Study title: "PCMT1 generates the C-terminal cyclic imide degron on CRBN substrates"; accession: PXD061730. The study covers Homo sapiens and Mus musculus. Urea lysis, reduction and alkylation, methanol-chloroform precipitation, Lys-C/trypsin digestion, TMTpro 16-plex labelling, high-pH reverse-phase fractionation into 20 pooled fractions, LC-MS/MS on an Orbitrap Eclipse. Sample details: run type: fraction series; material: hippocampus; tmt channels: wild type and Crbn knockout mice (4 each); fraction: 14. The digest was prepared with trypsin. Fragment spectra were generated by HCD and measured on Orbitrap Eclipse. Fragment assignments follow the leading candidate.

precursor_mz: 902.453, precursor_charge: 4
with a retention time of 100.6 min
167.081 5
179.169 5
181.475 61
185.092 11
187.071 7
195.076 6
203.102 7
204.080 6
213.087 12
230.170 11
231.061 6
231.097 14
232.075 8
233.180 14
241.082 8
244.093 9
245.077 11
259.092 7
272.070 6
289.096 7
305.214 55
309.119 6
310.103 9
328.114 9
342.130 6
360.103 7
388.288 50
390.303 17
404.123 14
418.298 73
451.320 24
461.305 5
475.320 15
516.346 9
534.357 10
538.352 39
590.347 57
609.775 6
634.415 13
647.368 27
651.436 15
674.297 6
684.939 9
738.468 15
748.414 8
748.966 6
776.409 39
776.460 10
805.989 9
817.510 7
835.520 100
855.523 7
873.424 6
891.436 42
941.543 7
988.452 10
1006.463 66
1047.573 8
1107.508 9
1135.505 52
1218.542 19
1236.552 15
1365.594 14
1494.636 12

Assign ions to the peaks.
451.320 = y1 +K[TMTpro], 538.352 = y2 +S, 651.436 = y3 +L, 738.468 = y4 +S, 835.520 = y5 +P, 634.415 = y6(2+) +K[TMTpro], 684.939 = y7(2+) +T, 748.966 = y8(2+) +Q, 805.989 = y9(2+) +N, 855.523 = y10(2+) +V, 941.543 = y12(2+) +GD, 418.298 = b1 +[TMTpro]-I, 475.320 = b2 +G, 590.347 = b3 +D, 647.368 = b4 +G, 776.409 = b5 +E, 891.436 = b6 +D, 1006.463 = b7 +D, 1135.505 = b8 +E, 1236.552 = b9 +T, 1365.594 = b10 +E, 1494.636 = b11 +E, 817.510 = y5-H2O, 873.424 = b6-H2O, 988.452 = b7-H2O, 1218.542 = b9-H2O, 390.303 = a1, 748.414 = a5, 1107.508 = a8, 167.081 = int. PS-H2O, 185.092 = int. PS, 187.071 = int. GE, 203.102 = int. ET-CO, 204.080 = int. C[Carbamidomethyl]A-CO, 213.087 = int. ET-H2O, 231.061 = int. DD, 231.097 = int. ET, 232.075 = int. C[Carbamidomethyl]A, 241.082 = int. EE-H2O, 244.093 = int. AGD, 245.077 = int. ED, 259.092 = int. EE, 289.096 = int. C[Carbamidomethyl]AG, 360.103 = int. EDD, 404.123 = int. C[Carbamidomethyl]AGD, 516.346 = int. TK[TMTpro]-H2O, 534.357 = int. TK[TMTpro], 776.460 = int. NQTK[TMTpro], 305.214 = cleaved tag

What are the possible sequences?
[TMTpro]-IGDGEDDETEEC[Carbamidomethyl]AGDVNQTK[TMTpro]PSLSK[TMTpro] [99%]

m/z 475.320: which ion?
The peak at m/z 475.320 is b2: the first 2 residues (IG), charge 1+.

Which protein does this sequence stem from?
C-Jun-amino-terminal kinase-interacting protein 3 (Mapk8ip3, Q9ESN9, Mus musculus), residues 1297 to 1321 (not unique: other genes encoding it, 1).

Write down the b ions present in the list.
b1, b2, b3, b4, b5, b6, b7, b8, b9, b10 and b11.

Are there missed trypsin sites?
No, none.